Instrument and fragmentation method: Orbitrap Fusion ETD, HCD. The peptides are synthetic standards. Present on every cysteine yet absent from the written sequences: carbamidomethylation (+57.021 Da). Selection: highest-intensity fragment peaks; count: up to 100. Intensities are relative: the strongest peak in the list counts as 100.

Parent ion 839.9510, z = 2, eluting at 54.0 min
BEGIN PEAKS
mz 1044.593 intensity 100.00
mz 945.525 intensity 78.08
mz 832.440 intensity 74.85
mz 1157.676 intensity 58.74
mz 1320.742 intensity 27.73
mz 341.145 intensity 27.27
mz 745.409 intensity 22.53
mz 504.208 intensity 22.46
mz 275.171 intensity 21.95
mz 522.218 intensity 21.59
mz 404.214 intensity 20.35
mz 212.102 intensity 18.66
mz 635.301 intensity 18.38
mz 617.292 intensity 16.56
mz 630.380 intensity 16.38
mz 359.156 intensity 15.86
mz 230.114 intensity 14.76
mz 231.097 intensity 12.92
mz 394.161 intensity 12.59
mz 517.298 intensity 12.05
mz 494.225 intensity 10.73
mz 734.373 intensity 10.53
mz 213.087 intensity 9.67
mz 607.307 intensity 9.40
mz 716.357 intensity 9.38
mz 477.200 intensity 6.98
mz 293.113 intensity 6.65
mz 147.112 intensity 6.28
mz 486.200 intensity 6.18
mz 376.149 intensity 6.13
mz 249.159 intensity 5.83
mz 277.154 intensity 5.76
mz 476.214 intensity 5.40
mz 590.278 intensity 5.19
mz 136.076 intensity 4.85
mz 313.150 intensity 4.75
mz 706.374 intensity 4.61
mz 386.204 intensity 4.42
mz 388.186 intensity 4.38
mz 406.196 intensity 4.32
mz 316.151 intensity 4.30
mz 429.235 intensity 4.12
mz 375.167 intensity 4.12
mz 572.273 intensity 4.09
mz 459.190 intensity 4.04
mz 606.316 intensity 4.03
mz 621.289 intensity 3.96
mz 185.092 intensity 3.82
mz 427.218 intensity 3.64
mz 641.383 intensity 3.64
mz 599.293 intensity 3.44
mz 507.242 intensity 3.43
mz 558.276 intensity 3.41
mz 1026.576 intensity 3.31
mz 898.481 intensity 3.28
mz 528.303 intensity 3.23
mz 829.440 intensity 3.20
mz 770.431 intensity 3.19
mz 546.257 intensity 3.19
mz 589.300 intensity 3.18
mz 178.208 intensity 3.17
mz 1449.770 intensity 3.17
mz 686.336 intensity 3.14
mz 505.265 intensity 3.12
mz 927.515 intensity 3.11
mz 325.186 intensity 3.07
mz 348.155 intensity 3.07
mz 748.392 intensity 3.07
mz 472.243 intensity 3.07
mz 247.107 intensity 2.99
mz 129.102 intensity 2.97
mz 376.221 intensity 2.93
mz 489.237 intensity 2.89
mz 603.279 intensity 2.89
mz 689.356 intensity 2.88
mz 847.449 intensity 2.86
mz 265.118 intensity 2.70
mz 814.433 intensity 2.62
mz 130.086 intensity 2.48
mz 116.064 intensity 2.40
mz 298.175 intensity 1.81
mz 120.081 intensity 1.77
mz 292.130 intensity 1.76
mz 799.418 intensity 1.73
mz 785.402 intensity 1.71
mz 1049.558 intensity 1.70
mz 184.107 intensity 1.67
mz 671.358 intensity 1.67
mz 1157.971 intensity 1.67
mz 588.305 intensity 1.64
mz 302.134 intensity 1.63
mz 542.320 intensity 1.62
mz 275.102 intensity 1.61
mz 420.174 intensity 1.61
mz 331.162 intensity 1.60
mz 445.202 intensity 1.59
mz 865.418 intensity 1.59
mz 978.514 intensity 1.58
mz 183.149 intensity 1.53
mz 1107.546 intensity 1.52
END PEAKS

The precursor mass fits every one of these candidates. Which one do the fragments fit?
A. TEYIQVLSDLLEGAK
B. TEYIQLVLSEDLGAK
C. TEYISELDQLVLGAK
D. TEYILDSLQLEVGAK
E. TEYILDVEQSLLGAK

It is A, TEYIQVLSDLLEGAK. A count of matched b and y ions gives 15 for A, 10 for B, 5 for C, 5 for D and 5 for E.

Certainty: confident, 99%
Ion assignments: 129.102 -> y1-H2O, 130.086 -> y1-NH3, 136.076 -> immonium Y, 147.112 -> y1, 213.087 -> b2-H2O, 231.097 -> b2, 249.159 -> int. YI-CO, 265.118 -> int. EY-CO, 275.102 -> int. EY-H2O, 275.171 -> y3, 277.154 -> int. YI, 293.113 -> int. EY, 316.151 -> int. LSD, 376.149 -> b3-H2O, 386.204 -> y4-H2O, 388.186 -> int. EYI-H2O, 394.161 -> b3, 404.214 -> y4, 406.196 -> int. EYI, 429.235 -> int. LSDL, 489.237 -> b4-H2O, 507.242 -> b4, 517.298 -> y5, 607.307 -> a5, 617.292 -> b5-H2O, 630.380 -> y6, 635.301 -> b5, 706.374 -> a6, 716.357 -> b6-H2O, 734.373 -> b6, 745.409 -> y7, 814.433 -> y8-H2O, 829.440 -> b7-H2O, 832.440 -> y8, 847.449 -> b7, 927.515 -> y9-H2O, 945.525 -> y9, 1026.576 -> y10-H2O, 1044.593 -> y10